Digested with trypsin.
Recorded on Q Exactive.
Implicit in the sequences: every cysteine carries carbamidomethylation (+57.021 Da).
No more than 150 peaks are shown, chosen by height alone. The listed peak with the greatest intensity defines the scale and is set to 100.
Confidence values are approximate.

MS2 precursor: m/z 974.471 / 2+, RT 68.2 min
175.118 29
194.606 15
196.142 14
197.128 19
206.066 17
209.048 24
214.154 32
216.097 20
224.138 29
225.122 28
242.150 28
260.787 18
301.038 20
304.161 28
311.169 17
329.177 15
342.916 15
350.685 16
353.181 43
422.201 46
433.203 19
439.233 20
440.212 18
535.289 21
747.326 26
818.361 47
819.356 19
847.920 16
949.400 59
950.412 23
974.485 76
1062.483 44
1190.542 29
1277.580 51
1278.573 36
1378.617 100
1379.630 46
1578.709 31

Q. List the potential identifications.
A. QLQSLTSQLMAAQDEER [very strong, 99%]

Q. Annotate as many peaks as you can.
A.
175.12: y1
214.15: a2
216.10: internal QS
224.14: b2-18
225.12: b2-17
242.15: b2
304.16: y2
353.18: b3-17
433.20: y3
439.23: b4-18
440.21: b4-17
747.33: y6
818.36: y7
949.40: y8
950.41: y8 iso1
1062.48: y9
1190.54: y10
1277.58: y11
1278.57: y11 iso1
1378.62: y12
1379.63: y12 iso1

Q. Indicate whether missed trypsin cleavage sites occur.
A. Zero.